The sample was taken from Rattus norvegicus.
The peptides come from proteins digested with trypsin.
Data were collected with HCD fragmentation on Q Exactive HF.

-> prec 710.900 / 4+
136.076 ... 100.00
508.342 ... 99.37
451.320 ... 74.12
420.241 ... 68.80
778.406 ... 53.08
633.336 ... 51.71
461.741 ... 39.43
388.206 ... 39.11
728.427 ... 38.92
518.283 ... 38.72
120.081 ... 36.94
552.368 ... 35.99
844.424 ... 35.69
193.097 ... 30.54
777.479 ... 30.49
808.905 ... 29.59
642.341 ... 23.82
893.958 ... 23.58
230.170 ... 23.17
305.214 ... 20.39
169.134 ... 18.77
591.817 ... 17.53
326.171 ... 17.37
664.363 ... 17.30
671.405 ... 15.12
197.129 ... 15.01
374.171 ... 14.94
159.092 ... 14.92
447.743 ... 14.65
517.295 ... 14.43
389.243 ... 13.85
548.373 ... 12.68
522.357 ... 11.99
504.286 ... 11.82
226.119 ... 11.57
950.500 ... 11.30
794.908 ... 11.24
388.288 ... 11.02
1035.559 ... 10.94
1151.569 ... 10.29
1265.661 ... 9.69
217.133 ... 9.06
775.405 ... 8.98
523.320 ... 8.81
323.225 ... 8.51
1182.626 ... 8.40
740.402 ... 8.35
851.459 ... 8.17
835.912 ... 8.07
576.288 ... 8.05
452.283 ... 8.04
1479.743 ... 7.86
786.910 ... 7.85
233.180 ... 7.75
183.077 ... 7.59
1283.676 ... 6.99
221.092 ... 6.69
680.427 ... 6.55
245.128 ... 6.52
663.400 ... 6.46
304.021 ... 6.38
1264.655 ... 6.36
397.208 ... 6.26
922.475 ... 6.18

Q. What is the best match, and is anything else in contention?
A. (tmtpro)-FAHDFLFTPVEASLLAPQTK(tmtpro)
Match probability: 99%

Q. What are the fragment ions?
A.
  120.081 imm F
  305.214 intact tag
  326.171 internal PVE
  388.206 b4++
  389.243 y4++
  397.208 internal PVEA
  451.320 y1
  452.283 b1
  461.741 b5++
  518.283 b6++
  523.320 b2
  552.368 y2
  591.817 b7++
  633.336 b8-H2O++
  642.341 b8++
  663.400 y3-NH3
  680.427 y3
  740.402 b10++
  775.405 b4
  777.479 y4
  922.475 b5
  1035.559 b6
  1182.626 b7
  1265.661 b8-H2O
  1283.676 b8

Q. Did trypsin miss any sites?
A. No missed cleavages.

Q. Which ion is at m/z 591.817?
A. m/z 591.817 is identified as b7++, representing the first 7 residues (FAHDFLF), charge 2+.

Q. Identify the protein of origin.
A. Arsenite methyltransferase (As3mt, Q8VHT6), residues 315 to 334.